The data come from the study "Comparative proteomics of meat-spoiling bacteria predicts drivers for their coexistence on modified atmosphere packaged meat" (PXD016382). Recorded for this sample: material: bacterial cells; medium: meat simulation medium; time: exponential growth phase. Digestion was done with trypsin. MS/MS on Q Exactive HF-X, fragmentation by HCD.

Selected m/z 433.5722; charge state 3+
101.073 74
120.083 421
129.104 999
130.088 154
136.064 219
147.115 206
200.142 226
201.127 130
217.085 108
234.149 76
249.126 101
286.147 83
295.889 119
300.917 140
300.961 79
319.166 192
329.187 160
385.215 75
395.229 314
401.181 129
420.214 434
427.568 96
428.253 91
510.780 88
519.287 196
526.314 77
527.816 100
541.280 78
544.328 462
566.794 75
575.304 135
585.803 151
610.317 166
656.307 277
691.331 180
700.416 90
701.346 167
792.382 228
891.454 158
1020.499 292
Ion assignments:
m/z 147.12: y1+ +K
m/z 234.15: y2+ +S
m/z 544.33: y5+ +GRP
m/z 700.42: y7+ +GV
m/z 527.82: y10++ +RPT
m/z 395.23: y11+++ +E
m/z 401.18: b3+ +DER
m/z 656.31: b6+ +PTG
m/z 129.10: y1-H2O+
m/z 130.09: y1-NH3+
m/z 526.31: y5-H2O+
m/z 217.09: a2+
m/z 427.57: precursor-H2O+++
Peptide matches:
- DERPTGVGRPSK (prob. 99%)
Calculated monoisotopic mass: 1297.6739 Da; Precursor mass error: +16.1 ppm; Backbone bonds with an ion: 8 of 11; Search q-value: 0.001; Measured neutral mass: 1297.695 Da; Specificity: one end was not made by the enzyme